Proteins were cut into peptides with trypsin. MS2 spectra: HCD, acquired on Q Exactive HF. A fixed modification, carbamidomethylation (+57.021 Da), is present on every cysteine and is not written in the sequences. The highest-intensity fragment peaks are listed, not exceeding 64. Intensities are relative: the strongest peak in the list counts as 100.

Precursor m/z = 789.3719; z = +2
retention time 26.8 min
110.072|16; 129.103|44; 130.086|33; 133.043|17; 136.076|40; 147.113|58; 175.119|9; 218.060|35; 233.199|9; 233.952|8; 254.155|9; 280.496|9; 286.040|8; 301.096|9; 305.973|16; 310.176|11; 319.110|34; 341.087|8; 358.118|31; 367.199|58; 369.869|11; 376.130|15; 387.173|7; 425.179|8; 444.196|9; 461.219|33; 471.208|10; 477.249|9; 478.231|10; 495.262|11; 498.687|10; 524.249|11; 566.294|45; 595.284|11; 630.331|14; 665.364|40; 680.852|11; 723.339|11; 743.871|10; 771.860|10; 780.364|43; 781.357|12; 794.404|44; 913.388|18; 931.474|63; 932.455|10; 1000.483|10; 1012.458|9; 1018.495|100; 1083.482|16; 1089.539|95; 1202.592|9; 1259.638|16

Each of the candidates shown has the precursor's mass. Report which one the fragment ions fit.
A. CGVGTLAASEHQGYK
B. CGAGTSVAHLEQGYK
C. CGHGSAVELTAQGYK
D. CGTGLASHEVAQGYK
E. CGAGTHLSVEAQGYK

D fits best.

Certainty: 99%
Fragment ions:
- imm H, 110.072
- y1-H2O, 129.103
- y1-NH3, 130.086
- a1, 133.043
- imm Y, 136.076
- y1, 147.113
- b2, 218.060
- b3-H2O, 301.096
- y2, 310.176
- b3, 319.110
- b4-H2O, 358.118
- y3, 367.199
- b4, 376.130
- int. ASHE, 425.179
- b5-H2O, 471.208
- y4-H2O, 477.249
- y4-NH3, 478.231
- y4, 495.262
- y5, 566.294
- y12 2+, 630.331
- y6, 665.364
- y13 2+, 680.852
- precursor-H2O 2+, 780.364
- y7, 794.404
- b9, 913.388
- y8, 931.474
- y9-H2O, 1000.483
- b10, 1012.458
- y9, 1018.495
- b11, 1083.482
- y10, 1089.539
- y12, 1259.638